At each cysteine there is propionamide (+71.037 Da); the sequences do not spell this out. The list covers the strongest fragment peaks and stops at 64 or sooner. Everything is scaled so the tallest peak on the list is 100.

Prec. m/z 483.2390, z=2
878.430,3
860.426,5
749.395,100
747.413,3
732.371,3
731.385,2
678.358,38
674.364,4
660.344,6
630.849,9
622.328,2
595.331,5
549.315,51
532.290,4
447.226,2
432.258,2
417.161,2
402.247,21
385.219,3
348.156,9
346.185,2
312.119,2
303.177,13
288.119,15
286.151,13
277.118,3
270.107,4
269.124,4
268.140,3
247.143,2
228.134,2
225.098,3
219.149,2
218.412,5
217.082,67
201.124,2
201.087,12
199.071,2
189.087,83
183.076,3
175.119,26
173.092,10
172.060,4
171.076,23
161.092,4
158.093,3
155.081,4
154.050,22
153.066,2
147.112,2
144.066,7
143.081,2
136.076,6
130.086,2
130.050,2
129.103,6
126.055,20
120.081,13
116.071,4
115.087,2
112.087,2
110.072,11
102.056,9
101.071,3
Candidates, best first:
  SEAEFVQR	99%
PTMs: none | Mass error: +2.1 ppm | Intensity explained: 76% | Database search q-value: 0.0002 | Order not shown by the fragments: none
Assigned peaks:
imm(Q)	101.071
imm(E)	102.056
imm(R-NH3)	112.087
imm(F)	120.081
y1-NH3	158.093
internal EA-CO	173.092
y1	175.119
internal EA-H2O	183.076
a2	189.087
b2-H2O	199.071
internal EA	201.087
b2	217.082
internal FV-CO	219.149
internal VQ	228.134
internal FV	247.143
b3-H2O	270.107
internal EF	277.118
y2-NH3	286.151
b3	288.119
y2	303.177
internal AEF	348.156
y3-NH3	385.219
y3	402.247
b4	417.161
internal AEFV	447.226
y4-NH3	532.290
y4	549.315
y5-H2O	660.344
y5	678.358
y6-H2O	731.385
y6-NH3	732.371
y6	749.395
y7-H2O	860.426
y7	878.430

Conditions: Proteins were cut into peptides with trypsin. The mass spectrometer was Q Exactive.